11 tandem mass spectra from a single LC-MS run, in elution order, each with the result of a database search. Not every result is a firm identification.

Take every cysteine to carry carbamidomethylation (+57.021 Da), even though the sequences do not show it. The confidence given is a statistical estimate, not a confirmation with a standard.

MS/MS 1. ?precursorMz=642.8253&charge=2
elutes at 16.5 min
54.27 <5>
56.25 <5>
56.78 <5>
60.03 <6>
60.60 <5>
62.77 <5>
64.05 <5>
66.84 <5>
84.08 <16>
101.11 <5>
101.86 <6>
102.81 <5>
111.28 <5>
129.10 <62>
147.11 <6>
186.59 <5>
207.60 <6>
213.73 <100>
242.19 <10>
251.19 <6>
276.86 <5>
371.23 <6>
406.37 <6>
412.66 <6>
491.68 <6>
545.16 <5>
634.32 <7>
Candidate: KIESYGSGSGATK
P(correct): 90%
Modified residues: none; Calculated mass: 1283.6357 Da; Explained intensity: 36%; Organism: Cryptococcus neoformans
Fragment ions:
54.27 <5> "?"
56.25 <5> "?"
56.78 <5> "?"
60.03 <6> "?"
60.60 <5> "?"
62.77 <5> "?"
64.05 <5> "?"
66.84 <5> "?"
84.08 <16> "immonium K-17"
101.11 <5> "a_1"
101.86 <6> "?"
102.81 <5> "?"
111.28 <5> "?"
129.10 <62> "y_1-18"
147.11 <6> "y_1"
186.59 <5> "?"
207.60 <6> "?"
213.73 <100> "?"
242.19 <10> "b_2"
251.19 <6> "?"
276.86 <5> "?"
371.23 <6> "b_3"
406.37 <6> "?"
412.66 <6> "?"
491.68 <6> "?"
545.16 <5> "?"
634.32 <7> "p-17^2+"

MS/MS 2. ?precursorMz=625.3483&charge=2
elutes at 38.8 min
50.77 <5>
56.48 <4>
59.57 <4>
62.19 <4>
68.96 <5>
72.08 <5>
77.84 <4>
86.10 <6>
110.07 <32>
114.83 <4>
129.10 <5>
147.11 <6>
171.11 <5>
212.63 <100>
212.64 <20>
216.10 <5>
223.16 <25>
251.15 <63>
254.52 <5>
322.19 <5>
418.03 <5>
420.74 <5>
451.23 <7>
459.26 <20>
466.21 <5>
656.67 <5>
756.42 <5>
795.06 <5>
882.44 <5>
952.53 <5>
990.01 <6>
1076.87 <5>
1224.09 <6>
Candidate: HLAELVQPAGSK
P(correct): 90%
Modified residues: none; Calculated mass: 1248.6826 Da; Explained intensity: 45%; Organism: Cryptococcus neoformans
Fragment ions:
50.77 <5> "?"
56.48 <4> "?"
59.57 <4> "?"
62.19 <4> "?"
68.96 <5> "?"
72.08 <5> "immonium V"
77.84 <4> "?"
86.10 <6> "immonium L/I"
110.07 <32> "immonium H"
114.83 <4> "?"
129.10 <5> "y_1-18"
147.11 <6> "y_1"
171.11 <5> "?"
212.63 <100> "?"
212.64 <20> "?"
216.10 <5> "AGS internal"
223.16 <25> "a_2"
251.15 <63> "b_2"
254.52 <5> "?"
322.19 <5> "b_3"
418.03 <5> "?"
420.74 <5> "?"
451.23 <7> "b_4"
459.26 <20> "y_5"
466.21 <5> "?"
656.67 <5> "?"
756.42 <5> "?"
795.06 <5> "?"
882.44 <5> "?"
952.53 <5> "?"
990.01 <6> "?"
1076.87 <5> "?"
1224.09 <6> "?"

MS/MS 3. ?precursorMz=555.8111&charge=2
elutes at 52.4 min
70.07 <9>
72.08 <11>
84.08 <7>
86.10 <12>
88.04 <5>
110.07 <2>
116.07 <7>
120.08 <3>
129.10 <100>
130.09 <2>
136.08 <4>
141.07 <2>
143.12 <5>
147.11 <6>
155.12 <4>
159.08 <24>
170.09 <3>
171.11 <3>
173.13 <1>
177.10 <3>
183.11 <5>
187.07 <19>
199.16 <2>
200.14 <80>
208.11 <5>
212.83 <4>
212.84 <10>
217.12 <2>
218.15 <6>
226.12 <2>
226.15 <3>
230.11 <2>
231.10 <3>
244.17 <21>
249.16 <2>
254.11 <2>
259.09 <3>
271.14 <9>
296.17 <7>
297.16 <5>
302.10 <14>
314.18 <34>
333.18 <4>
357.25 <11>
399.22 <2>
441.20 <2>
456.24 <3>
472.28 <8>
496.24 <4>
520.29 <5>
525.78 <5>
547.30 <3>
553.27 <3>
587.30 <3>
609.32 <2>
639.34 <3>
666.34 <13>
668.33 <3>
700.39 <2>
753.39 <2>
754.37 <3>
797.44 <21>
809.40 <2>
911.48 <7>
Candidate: AKNPLDDLPK
P(correct): 99%
Modified residues: none; Calculated mass: 1109.6081 Da; Explained intensity: 66%; Organism: Cryptococcus neoformans
Fragment ions:
70.07 <9> "immonium P"
72.08 <11> "?"
84.08 <7> "immonium K-17"
86.10 <12> "immonium L/I"
88.04 <5> "immonium D"
110.07 <2> "?"
116.07 <7> "?"
120.08 <3> "?"
129.10 <100> "y_1-18"
130.09 <2> "y_1-17"
136.08 <4> "?"
141.07 <2> "?"
143.12 <5> "?"
147.11 <6> "y_1"
155.12 <4> "?"
159.08 <24> "?"
170.09 <3> "?"
171.11 <3> "?"
173.13 <1> "?"
177.10 <3> "?"
183.11 <5> "b_2-17"
187.07 <19> "?"
199.16 <2> "?"
200.14 <80> "b_2"
208.11 <5> "?"
212.83 <4> "?"
212.84 <10> "?"
217.12 <2> "?"
218.15 <6> "?"
226.12 <2> "?"
226.15 <3> "y_2-18"
230.11 <2> "?"
231.10 <3> "?"
244.17 <21> "y_2"
249.16 <2> "?"
254.11 <2> "?"
259.09 <3> "?"
271.14 <9> "?"
296.17 <7> "b_3-18"
297.16 <5> "b_3-17"
302.10 <14> "?"
314.18 <34> "b_3"
333.18 <4> "?"
357.25 <11> "y_3"
399.22 <2> "y_7^2+"
441.20 <2> "PLDD internal"
456.24 <3> "y_8^2+"
472.28 <8> "y_4"
496.24 <4> "?"
520.29 <5> "y_9^2+"
525.78 <5> "?"
547.30 <3> "p-17^2+"
553.27 <3> "?"
587.30 <3> "y_5"
609.32 <2> "?"
639.34 <3> "b_6"
666.34 <13> "?"
668.33 <3> "?"
700.39 <2> "y_6"
753.39 <2> "?"
754.37 <3> "b_7"
797.44 <21> "y_7"
809.40 <2> "?"
911.48 <7> "y_8"

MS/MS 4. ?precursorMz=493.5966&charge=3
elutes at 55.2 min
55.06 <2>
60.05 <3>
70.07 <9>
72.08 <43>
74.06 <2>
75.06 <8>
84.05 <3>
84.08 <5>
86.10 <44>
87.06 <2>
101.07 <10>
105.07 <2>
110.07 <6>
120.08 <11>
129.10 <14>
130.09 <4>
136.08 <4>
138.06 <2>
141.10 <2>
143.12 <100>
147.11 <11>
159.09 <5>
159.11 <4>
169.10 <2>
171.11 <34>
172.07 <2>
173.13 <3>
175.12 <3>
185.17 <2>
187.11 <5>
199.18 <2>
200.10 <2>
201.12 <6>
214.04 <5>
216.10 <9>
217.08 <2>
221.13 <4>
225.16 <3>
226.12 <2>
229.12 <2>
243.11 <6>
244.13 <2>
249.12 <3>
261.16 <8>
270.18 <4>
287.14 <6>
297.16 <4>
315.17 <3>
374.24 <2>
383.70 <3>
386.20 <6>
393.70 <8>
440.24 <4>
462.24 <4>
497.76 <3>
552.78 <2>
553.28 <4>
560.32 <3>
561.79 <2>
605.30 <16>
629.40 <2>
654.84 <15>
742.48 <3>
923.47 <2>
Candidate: GIVSQAPHEWINK
P(correct): 99%
Modified residues: none; Calculated mass: 1477.7678 Da; Explained intensity: 81%; Organism: Cryptococcus neoformans
Fragment ions:
55.06 <2> "?"
60.05 <3> "immonium S"
70.07 <9> "immonium P"
72.08 <43> "immonium V"
74.06 <2> "y_1^2+"
75.06 <8> "?"
84.05 <3> "immonium E-18"
84.08 <5> "immonium K-17"
86.10 <44> "immonium L/I"
87.06 <2> "immonium N"
101.07 <10> "immonium Q"
105.07 <2> "?"
110.07 <6> "immonium H"
120.08 <11> "?"
129.10 <14> "y_1-18"
130.09 <4> "y_1-17"
136.08 <4> "?"
138.06 <2> "?"
141.10 <2> "AP-28 internal"
143.12 <100> "a_2"
147.11 <11> "y_1"
159.09 <5> "immonium W"
159.11 <4> "VS-28 internal"
169.10 <2> "AP internal"
171.11 <34> "b_2"
172.07 <2> "?"
173.13 <3> "?"
175.12 <3> "?"
185.17 <2> "?"
187.11 <5> "VS internal"
199.18 <2> "?"
200.10 <2> "QA internal"
201.12 <6> "?"
214.04 <5> "?"
216.10 <9> "SQ internal"
217.08 <2> "?"
221.13 <4> "?"
225.16 <3> "?"
226.12 <2> "?"
229.12 <2> "?"
243.11 <6> "?"
244.13 <2> "y_2-17"
249.12 <3> "?"
261.16 <8> "y_2"
270.18 <4> "b_3"
287.14 <6> "SQA internal"
297.16 <4> "QAP internal"
315.17 <3> "VSQ internal"
374.24 <2> "y_3"
383.70 <3> "?"
386.20 <6> "VSQA internal"
393.70 <8> "?"
440.24 <4> "?"
462.24 <4> "y_7^2+"
497.76 <3> "y_8^2+"
552.78 <2> "y_9-18^2+"
553.28 <4> "b_10^2+"
560.32 <3> "y_4"
561.79 <2> "y_9^2+"
605.30 <16> "y_10^2+"
629.40 <2> "?"
654.84 <15> "y_11^2+"
742.48 <3> "?"
923.47 <2> "y_7"

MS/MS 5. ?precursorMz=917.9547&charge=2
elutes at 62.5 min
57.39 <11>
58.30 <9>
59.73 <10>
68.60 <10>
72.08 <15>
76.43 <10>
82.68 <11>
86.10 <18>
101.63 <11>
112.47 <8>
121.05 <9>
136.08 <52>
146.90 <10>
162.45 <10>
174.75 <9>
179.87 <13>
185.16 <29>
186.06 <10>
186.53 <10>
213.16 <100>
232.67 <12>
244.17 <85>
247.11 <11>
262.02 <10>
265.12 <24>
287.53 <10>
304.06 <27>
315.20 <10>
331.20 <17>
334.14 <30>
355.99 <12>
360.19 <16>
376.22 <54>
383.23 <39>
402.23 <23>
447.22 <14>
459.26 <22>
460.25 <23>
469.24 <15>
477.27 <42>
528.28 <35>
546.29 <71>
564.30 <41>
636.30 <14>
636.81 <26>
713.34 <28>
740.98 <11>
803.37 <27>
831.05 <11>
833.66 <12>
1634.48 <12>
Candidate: VLYTSPIGSNPSGCSAPK
P(correct): 90%
Modified residues: only the fixed ones; Calculated mass: 1833.8931 Da; Explained intensity: 57%; Organism: Cryptococcus neoformans
Fragment ions:
57.39 <11> "?"
58.30 <9> "?"
59.73 <10> "?"
68.60 <10> "?"
72.08 <15> "immonium V"
76.43 <10> "?"
82.68 <11> "?"
86.10 <18> "immonium L/I"
101.63 <11> "?"
112.47 <8> "?"
121.05 <9> "?"
136.08 <52> "immonium Y"
146.90 <10> "?"
162.45 <10> "?"
174.75 <9> "?"
179.87 <13> "?"
185.16 <29> "a_2"
186.06 <10> "?"
186.53 <10> "?"
213.16 <100> "b_2"
232.67 <12> "?"
244.17 <85> "y_2"
247.11 <11> "YT-18 internal"
262.02 <10> "?"
265.12 <24> "YT internal"
287.53 <10> "?"
304.06 <27> "?"
315.20 <10> "y_3"
331.20 <17> "?"
334.14 <30> "?"
355.99 <12> "?"
360.19 <16> "?"
376.22 <54> "b_3"
383.23 <39> "?"
402.23 <23> "y_4"
447.22 <14> "?"
459.26 <22> "b_4-18"
460.25 <23> "?"
469.24 <15> "PIGSN internal"
477.27 <42> "b_4"
528.28 <35> "?"
546.29 <71> "b_5-18"
564.30 <41> "b_5"
636.30 <14> "y_13^2+"
636.81 <26> "?"
713.34 <28> "?"
740.98 <11> "?"
803.37 <27> "y_8"
831.05 <11> "?"
833.66 <12> "?"
1634.48 <12> "?"

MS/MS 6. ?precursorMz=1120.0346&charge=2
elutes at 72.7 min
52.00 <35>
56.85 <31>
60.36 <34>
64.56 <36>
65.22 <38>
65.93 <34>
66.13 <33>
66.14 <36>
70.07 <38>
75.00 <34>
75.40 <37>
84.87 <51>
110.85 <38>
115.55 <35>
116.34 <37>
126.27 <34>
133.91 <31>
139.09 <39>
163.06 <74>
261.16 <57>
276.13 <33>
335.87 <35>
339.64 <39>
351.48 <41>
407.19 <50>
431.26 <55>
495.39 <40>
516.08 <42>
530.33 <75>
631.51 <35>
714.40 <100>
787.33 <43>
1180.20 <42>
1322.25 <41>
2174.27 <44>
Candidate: QDHNGFTHQDPGFLDVVANK
P(correct): 60%
Fragment ions:
52.00 <35> "?"
56.85 <31> "?"
60.36 <34> "?"
64.56 <36> "?"
65.22 <38> "?"
65.93 <34> "?"
66.13 <33> "?"
66.14 <36> "?"
70.07 <38> "immonium P"
75.00 <34> "?"
75.40 <37> "?"
84.87 <51> "?"
110.85 <38> "?"
115.55 <35> "?"
116.34 <37> "?"
126.27 <34> "?"
133.91 <31> "?"
139.09 <39> "?"
163.06 <74> "?"
261.16 <57> "y_2"
276.13 <33> "?"
335.87 <35> "?"
339.64 <39> "?"
351.48 <41> "?"
407.19 <50> "?"
431.26 <55> "y_4"
495.39 <40> "?"
516.08 <42> "?"
530.33 <75> "y_5"
631.51 <35> "?"
714.40 <100> "?"
787.33 <43> "?"
1180.20 <42> "?"
1322.25 <41> "?"
2174.27 <44> "?"

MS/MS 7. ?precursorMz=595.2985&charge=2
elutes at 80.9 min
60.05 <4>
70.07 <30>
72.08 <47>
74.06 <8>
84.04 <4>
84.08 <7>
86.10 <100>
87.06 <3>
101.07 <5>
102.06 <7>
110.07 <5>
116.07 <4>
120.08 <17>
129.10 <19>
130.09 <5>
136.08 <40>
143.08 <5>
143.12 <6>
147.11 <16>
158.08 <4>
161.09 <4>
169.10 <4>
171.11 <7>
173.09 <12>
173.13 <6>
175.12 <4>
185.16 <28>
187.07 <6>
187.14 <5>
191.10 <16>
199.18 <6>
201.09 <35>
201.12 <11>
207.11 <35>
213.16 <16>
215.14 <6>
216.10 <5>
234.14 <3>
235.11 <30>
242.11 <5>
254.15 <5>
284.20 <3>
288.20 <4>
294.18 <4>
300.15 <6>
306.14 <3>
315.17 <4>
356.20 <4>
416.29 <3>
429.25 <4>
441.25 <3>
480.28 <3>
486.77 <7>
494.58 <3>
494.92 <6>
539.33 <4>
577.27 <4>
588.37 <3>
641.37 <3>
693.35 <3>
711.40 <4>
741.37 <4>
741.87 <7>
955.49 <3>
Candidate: YAADQSLFFK
P(correct): 99%
Modified residues: none; Calculated mass: 1188.5815 Da; Explained intensity: 44%; Organism: Cryptococcus neoformans
Fragment ions:
60.05 <4> "immonium S"
70.07 <30> "?"
72.08 <47> "?"
74.06 <8> "?"
84.04 <4> "immonium Q-17"
84.08 <7> "immonium K-17"
86.10 <100> "immonium L/I"
87.06 <3> "?"
101.07 <5> "immonium Q"
102.06 <7> "?"
110.07 <5> "?"
116.07 <4> "?"
120.08 <17> "immonium F"
129.10 <19> "y_1-18"
130.09 <5> "y_1-17"
136.08 <40> "immonium Y"
143.08 <5> "?"
143.12 <6> "?"
147.11 <16> "y_1"
158.08 <4> "?"
161.09 <4> "?"
169.10 <4> "?"
171.11 <7> "?"
173.09 <12> "?"
173.13 <6> "?"
175.12 <4> "?"
185.16 <28> "?"
187.07 <6> "?"
187.14 <5> "?"
191.10 <16> "?"
199.18 <6> "?"
201.09 <35> "?"
201.12 <11> "?"
207.11 <35> "a_2"
213.16 <16> "?"
215.14 <6> "?"
216.10 <5> "?"
234.14 <3> "?"
235.11 <30> "b_2"
242.11 <5> "?"
254.15 <5> "?"
284.20 <3> "?"
288.20 <4> "?"
294.18 <4> "y_2"
300.15 <6> "?"
306.14 <3> "b_3"
315.17 <4> "?"
356.20 <4> "?"
416.29 <3> "?"
429.25 <4> "?"
441.25 <3> "y_3"
480.28 <3> "?"
486.77 <7> "?"
494.58 <3> "?"
494.92 <6> "?"
539.33 <4> "?"
577.27 <4> "?"
588.37 <3> "?"
641.37 <3> "y_5"
693.35 <3> "?"
711.40 <4> "?"
741.37 <4> "?"
741.87 <7> "?"
955.49 <3> "y_8"

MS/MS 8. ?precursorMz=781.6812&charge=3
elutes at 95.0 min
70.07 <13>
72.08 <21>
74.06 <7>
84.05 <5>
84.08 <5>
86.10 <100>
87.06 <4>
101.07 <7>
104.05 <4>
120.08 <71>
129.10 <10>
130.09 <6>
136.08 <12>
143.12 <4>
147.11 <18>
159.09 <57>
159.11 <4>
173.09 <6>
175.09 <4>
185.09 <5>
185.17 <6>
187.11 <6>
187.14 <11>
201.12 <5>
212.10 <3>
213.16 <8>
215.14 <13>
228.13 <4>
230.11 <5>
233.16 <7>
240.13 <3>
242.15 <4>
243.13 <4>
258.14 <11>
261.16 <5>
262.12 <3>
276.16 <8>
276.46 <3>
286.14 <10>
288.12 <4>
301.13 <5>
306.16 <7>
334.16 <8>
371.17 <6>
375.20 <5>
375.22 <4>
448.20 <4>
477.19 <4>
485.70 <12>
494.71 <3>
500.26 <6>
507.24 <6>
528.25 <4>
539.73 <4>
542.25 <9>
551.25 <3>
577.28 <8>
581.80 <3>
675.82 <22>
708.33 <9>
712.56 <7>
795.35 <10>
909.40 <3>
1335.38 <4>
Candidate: FNDHSSQATLFWNSMSDVEK
P(correct): 99%
Modified residues: none; Calculated mass: 2342.0274 Da; Explained intensity: 73%; Organism: Cryptococcus neoformans
Fragment ions:
70.07 <13> "?"
72.08 <21> "immonium V"
74.06 <7> "y_1^2+"
84.05 <5> "immonium E-18"
84.08 <5> "immonium K-17"
86.10 <100> "immonium L/I"
87.06 <4> "immonium N"
101.07 <7> "immonium Q"
104.05 <4> "immonium M"
120.08 <71> "immonium F"
129.10 <10> "y_1-18"
130.09 <6> "y_1-17"
136.08 <12> "?"
143.12 <4> "?"
147.11 <18> "y_1"
159.09 <57> "immonium W"
159.11 <4> "?"
173.09 <6> "AT internal"
175.09 <4> "?"
185.09 <5> "?"
185.17 <6> "?"
187.11 <6> "?"
187.14 <11> "TL-28 internal"
201.12 <5> "?"
212.10 <3> "?"
213.16 <8> "?"
215.14 <13> "TL internal"
228.13 <4> "?"
230.11 <5> "?"
233.16 <7> "LF-28 internal"
240.13 <3> "?"
242.15 <4> "?"
243.13 <4> "?"
258.14 <11> "y_2-18"
261.16 <5> "LF internal"
262.12 <3> "b_2"
276.16 <8> "y_2"
276.46 <3> "?"
286.14 <10> "?"
288.12 <4> "?"
301.13 <5> "WN internal"
306.16 <7> "FW-28 internal"
334.16 <8> "FW internal"
371.17 <6> "?"
375.20 <5> "?"
375.22 <4> "y_3"
448.20 <4> "FWN internal"
477.19 <4> "?"
485.70 <12> "b_9-18^2+"
494.71 <3> "b_9^2+"
500.26 <6> "?"
507.24 <6> "?"
528.25 <4> "?"
539.73 <4> "y_9-17^2+"
542.25 <9> "b_10-18^2+"
551.25 <3> "b_10^2+"
577.28 <8> "y_5"
581.80 <3> "?"
675.82 <22> "?"
708.33 <9> "y_6"
712.56 <7> "?"
795.35 <10> "y_7"
909.40 <3> "y_8"
1335.38 <4> "?"

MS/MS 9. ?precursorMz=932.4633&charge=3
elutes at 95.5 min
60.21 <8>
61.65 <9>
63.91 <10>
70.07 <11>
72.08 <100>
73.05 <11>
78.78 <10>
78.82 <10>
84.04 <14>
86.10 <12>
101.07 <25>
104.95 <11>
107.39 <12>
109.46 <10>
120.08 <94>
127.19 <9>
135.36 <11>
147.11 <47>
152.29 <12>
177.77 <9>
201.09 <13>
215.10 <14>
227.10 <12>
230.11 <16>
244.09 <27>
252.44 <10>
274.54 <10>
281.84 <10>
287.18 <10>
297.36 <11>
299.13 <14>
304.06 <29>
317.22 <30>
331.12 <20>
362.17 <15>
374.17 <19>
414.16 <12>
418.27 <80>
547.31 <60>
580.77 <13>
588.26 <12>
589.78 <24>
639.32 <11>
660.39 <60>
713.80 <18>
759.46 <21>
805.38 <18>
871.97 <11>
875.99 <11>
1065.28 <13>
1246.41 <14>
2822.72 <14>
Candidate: EAPIHADAPEFVDQSTQAEVLETGIK
P(correct): 90%
Modified residues: none; Calculated mass: 2794.3661 Da; Explained intensity: 70%; Organism: Cryptococcus neoformans
Fragment ions:
60.21 <8> "?"
61.65 <9> "?"
63.91 <10> "?"
70.07 <11> "immonium P"
72.08 <100> "immonium V"
73.05 <11> "?"
78.78 <10> "?"
78.82 <10> "?"
84.04 <14> "immonium E-18"
86.10 <12> "immonium L/I"
101.07 <25> "immonium Q"
104.95 <11> "?"
107.39 <12> "?"
109.46 <10> "?"
120.08 <94> "immonium F"
127.19 <9> "?"
135.36 <11> "?"
147.11 <47> "y_1"
152.29 <12> "?"
177.77 <9> "?"
201.09 <13> "b_2"
215.10 <14> "VD internal"
227.10 <12> "PE internal"
230.11 <16> "TQ internal"
244.09 <27> "DQ internal"
252.44 <10> "?"
274.54 <10> "?"
281.84 <10> "?"
287.18 <10> "?"
297.36 <11> "?"
299.13 <14> "?"
304.06 <29> "?"
317.22 <30> "y_3"
331.12 <20> "DQS internal"
362.17 <15> "FVD internal"
374.17 <19> "PEF internal"
414.16 <12> "?"
418.27 <80> "y_4"
547.31 <60> "y_5"
580.77 <13> "b_11-18^2+"
588.26 <12> "PEFVD internal"
589.78 <24> "b_11^2+"
639.32 <11> "b_12^2+"
660.39 <60> "y_6"
713.80 <18> "?"
759.46 <21> "y_7"
805.38 <18> "b_8"
871.97 <11> "?"
875.99 <11> "?"
1065.28 <13> "?"
1246.41 <14> "?"
2822.72 <14> "?"

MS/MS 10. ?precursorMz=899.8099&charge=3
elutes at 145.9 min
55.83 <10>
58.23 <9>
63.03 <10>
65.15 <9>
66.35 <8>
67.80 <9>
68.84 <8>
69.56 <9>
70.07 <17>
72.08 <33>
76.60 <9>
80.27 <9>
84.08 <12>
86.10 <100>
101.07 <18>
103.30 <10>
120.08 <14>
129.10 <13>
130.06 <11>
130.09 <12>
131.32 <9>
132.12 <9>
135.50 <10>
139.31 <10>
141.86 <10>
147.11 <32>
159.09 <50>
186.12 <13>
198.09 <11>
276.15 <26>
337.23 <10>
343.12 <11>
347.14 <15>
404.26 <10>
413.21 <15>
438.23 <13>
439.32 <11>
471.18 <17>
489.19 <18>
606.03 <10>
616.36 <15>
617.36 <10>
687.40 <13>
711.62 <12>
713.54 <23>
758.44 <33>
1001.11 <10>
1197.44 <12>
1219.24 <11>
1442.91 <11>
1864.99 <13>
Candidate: ESGSQPLLIAGSGTLGWDAVAANLIEK
P(correct): 60%
Fragment ions:
55.83 <10> "?"
58.23 <9> "?"
63.03 <10> "?"
65.15 <9> "?"
66.35 <8> "?"
67.80 <9> "?"
68.84 <8> "?"
69.56 <9> "?"
70.07 <17> "immonium P"
72.08 <33> "immonium V"
76.60 <9> "?"
80.27 <9> "?"
84.08 <12> "immonium K-17"
86.10 <100> "immonium L/I"
101.07 <18> "immonium Q"
103.30 <10> "?"
120.08 <14> "?"
129.10 <13> "y_1-18"
130.06 <11> "?"
130.09 <12> "y_1-17"
131.32 <9> "?"
132.12 <9> "?"
135.50 <10> "?"
139.31 <10> "?"
141.86 <10> "?"
147.11 <32> "y_1"
159.09 <50> "immonium W"
186.12 <13> "?"
198.09 <11> "?"
276.15 <26> "y_2"
337.23 <10> "?"
343.12 <11> "b_4-18"
347.14 <15> "?"
404.26 <10> "?"
413.21 <15> "?"
438.23 <13> "?"
439.32 <11> "?"
471.18 <17> "b_5-18"
489.19 <18> "b_5"
606.03 <10> "?"
616.36 <15> "y_5"
617.36 <10> "?"
687.40 <13> "y_6"
711.62 <12> "?"
713.54 <23> "?"
758.44 <33> "y_7"
1001.11 <10> "?"
1197.44 <12> "?"
1219.24 <11> "?"
1442.91 <11> "?"
1864.99 <13> "?"

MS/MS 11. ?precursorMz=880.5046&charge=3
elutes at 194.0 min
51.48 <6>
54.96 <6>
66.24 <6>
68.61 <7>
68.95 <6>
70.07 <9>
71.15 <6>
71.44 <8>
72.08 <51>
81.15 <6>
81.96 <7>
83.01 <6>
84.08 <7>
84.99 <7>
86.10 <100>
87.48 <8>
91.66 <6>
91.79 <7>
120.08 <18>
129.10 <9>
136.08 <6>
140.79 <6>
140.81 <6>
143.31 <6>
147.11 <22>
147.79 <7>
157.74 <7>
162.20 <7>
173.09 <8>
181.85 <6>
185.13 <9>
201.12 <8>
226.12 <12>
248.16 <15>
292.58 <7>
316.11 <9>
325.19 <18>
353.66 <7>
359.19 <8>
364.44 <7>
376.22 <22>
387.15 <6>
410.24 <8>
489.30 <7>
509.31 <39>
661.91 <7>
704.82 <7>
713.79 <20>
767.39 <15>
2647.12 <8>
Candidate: LAPQVPILDILSDVTALIDYIQTK
P(correct): 90%
Modified residues: none; Calculated mass: 2638.4833 Da; Explained intensity: 62%; Organism: Cryptococcus neoformans
Fragment ions:
51.48 <6> "?"
54.96 <6> "?"
66.24 <6> "?"
68.61 <7> "?"
68.95 <6> "?"
70.07 <9> "immonium P"
71.15 <6> "?"
71.44 <8> "?"
72.08 <51> "immonium V"
81.15 <6> "?"
81.96 <7> "?"
83.01 <6> "?"
84.08 <7> "immonium K-17"
84.99 <7> "?"
86.10 <100> "immonium L/I"
87.48 <8> "?"
91.66 <6> "?"
91.79 <7> "?"
120.08 <18> "?"
129.10 <9> "y_1-18"
136.08 <6> "immonium Y"
140.79 <6> "?"
140.81 <6> "?"
143.31 <6> "?"
147.11 <22> "y_1"
147.79 <7> "?"
157.74 <7> "?"
162.20 <7> "?"
173.09 <8> "TA internal"
181.85 <6> "?"
185.13 <9> "b_2"
201.12 <8> "LS internal"
226.12 <12> "PQ internal"
248.16 <15> "y_2"
292.58 <7> "?"
316.11 <9> "?"
325.19 <18> "PQV internal"
353.66 <7> "?"
359.19 <8> "y_3-17"
364.44 <7> "?"
376.22 <22> "y_3"
387.15 <6> "?"
410.24 <8> "b_4"
489.30 <7> "y_4"
509.31 <39> "b_5"
661.91 <7> "?"
704.82 <7> "?"
713.79 <20> "?"
767.39 <15> "y_6"
2647.12 <8> "?"

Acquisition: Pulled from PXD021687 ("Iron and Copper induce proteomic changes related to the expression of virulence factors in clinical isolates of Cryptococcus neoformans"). Derived from Cryptococcus neoformans VNI. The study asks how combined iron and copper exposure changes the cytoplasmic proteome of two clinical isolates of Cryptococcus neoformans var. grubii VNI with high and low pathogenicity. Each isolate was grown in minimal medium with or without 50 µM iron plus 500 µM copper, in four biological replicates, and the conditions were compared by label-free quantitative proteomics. Enzymatic digestion was performed using trypsin. Tandem mass spectra were obtained on Q Exactive HF.